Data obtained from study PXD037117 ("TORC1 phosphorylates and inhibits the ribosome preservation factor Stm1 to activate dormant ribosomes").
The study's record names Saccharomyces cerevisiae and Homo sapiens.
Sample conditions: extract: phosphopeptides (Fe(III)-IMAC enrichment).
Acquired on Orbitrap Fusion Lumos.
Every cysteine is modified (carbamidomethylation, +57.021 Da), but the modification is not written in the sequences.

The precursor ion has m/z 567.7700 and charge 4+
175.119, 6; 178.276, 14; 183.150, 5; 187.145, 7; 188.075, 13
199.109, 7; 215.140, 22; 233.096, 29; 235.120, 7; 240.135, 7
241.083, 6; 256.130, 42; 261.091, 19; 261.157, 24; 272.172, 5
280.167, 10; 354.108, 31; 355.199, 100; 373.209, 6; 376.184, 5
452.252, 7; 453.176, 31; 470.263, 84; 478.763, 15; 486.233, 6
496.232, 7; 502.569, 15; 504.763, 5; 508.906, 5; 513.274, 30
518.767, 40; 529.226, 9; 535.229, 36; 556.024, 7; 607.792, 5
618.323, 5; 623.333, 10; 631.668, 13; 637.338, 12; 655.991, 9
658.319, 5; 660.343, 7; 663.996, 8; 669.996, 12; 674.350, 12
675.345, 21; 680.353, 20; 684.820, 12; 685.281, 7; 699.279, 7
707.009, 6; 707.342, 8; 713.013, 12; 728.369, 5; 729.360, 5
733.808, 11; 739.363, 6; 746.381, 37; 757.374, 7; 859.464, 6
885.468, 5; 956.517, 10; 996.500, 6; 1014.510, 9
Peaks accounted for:
233.096,a2
261.091,b2
261.157,y2
376.184,y3
478.763,y9^2
513.274,y10-H3PO4^2
607.792,b10-H3PO4^2
618.323,y5
658.319,y6-NH3
675.345,y6
713.013,y18^3
728.369,y7-H2O
729.360,y7-NH3
746.381,y7
859.464,y8
956.517,y9
Top candidate: MEEEQKLEKS[Phospho]PLAGNKDNK
Confidence in the match: 99%
Mods: phosphorylation on S10
Molecular formula: C91H155N26O37PS
Calculated mass: 2267.0505 Da
Error: +0.2 ppm
Matched intensity: 24%
Cleavages seen: 9 of 18
Residues the ladder does not order: E3-S10, N15-K16, N18-K19